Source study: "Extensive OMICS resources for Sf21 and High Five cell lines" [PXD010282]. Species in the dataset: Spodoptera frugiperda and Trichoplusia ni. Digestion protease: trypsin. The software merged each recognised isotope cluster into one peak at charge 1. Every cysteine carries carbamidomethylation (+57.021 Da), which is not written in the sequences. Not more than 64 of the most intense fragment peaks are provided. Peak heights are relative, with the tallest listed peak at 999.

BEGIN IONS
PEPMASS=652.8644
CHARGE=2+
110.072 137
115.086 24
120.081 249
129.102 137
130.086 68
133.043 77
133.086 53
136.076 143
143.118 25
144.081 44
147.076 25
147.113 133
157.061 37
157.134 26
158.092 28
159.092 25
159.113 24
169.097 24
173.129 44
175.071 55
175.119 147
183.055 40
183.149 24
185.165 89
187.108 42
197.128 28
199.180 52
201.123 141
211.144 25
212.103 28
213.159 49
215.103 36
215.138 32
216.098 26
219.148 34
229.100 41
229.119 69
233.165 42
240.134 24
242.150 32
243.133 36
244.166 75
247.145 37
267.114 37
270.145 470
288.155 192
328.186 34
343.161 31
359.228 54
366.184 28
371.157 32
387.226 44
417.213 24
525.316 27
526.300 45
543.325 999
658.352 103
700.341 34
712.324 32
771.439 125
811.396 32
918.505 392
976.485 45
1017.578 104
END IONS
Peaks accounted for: y5 at 543.325 | b3-H2O at 270.145 | y8 at 918.505 | immonium F at 120.081 | b3 at 288.155 | y1 at 175.119 | internal SL at 201.123 | y7 at 771.439 | y9 at 1017.578 | y6 at 658.352 | internal LV-CO at 185.165 | internal ID at 229.119 | b2 at 175.071 | a4 at 359.228 | internal LV at 213.159 | y5-NH3 at 526.300 | internal SL-CO at 173.129 | b4 at 387.226 | internal VF at 247.145 | b2-H2O at 157.061 | internal VF-CO at 219.148 | internal DPAS at 371.157 | y1-NH3 at 158.092 | y5-H2O at 525.316 | a2 at 147.076 | internal PA at 169.097
Possible peptides:
#1 SSLVFIDPASLR (almost certain)
Elemental formula: C59H97N15O18; Calculated mass: 1303.7136 Da; Matched intensity: 67%; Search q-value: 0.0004; Order not shown by the fragments: P8-L11